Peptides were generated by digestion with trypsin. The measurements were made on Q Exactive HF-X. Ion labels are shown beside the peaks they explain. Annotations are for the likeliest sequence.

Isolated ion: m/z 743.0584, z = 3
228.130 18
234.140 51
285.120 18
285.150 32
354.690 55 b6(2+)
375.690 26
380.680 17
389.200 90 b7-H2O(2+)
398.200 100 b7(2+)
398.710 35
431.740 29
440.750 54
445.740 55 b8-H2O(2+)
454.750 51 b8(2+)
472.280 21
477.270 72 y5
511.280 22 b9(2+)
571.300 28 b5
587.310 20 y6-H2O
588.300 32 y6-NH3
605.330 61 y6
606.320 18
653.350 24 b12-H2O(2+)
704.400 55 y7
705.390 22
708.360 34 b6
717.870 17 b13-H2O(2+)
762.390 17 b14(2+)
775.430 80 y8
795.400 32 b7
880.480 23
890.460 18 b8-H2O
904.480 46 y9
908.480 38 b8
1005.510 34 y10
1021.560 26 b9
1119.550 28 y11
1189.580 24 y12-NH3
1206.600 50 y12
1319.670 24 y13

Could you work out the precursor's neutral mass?
2226.153 Da, where the mass equals 3 times (m/z − 1.00728).

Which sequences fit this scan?
KEEALHSIISNTEAVQGSVSK
Confidence: 99%